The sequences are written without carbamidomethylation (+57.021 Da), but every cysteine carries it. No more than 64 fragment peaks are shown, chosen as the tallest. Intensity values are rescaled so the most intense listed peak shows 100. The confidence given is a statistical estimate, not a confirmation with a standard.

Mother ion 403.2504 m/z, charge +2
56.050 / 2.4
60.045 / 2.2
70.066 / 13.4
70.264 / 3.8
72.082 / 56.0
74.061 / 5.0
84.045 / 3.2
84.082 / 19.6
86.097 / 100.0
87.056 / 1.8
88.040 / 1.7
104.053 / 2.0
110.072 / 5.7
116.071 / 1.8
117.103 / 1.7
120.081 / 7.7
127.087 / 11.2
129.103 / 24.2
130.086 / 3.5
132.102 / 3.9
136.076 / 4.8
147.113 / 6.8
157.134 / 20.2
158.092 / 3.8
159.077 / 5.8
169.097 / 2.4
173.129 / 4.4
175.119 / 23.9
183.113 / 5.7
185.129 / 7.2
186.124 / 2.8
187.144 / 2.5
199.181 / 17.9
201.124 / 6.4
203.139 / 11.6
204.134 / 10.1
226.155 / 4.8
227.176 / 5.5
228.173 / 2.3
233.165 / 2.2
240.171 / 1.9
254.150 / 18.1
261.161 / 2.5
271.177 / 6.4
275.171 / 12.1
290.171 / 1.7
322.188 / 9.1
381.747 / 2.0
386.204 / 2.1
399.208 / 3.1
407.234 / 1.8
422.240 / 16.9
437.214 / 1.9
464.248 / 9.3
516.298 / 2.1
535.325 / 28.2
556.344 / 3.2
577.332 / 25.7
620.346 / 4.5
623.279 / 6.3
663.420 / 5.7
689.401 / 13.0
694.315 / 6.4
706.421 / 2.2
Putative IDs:
* VK(carb)IFAGK - high, 85%
* (carb)-VKIFAGK - very low, 5%
Modifications: carbamylation on K2
Theoretical neutral mass: 804.4858 Da
Precursor mass error: +0.6 ppm
Matched intensity: 55%
Backbone bonds with an ion: 6 of 6
Observed mass: 804.486 Da
Peak labels, assuming the first: 86.097 [L/I immonium], 72.082 [V immonium], 535.325 [y5], 129.103 [y1-H2O], 84.082 [K-NH3 immonium], 254.150 [b2-NH3], 422.240 [y4], 689.401 [y6-NH3], 275.171 [y3], 204.134 [y2], 120.081 [F immonium], 147.113 [y1], 271.177 [b2], 130.086 [y1-NH3], 186.124 [y2-H2O], 261.161 [internal IF], 233.165 [internal IF-CO], 706.421 [y6]

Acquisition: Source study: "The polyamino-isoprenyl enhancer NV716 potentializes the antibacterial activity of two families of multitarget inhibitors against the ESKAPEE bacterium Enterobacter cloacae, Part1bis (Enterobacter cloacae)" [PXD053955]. Sample source (organism): Enterobacter cloacae. Conditions of this sample: strain: ATCC 23355; material: cell lysate; extract: streptavidin enrichment of click-labelled proteins. Protein cleavage by trypsin. The instrument in this experiment was Q Exactive Plus. The peak lists were processed by MaxQuant, which moves fragments of known charge to their 1+ m/z.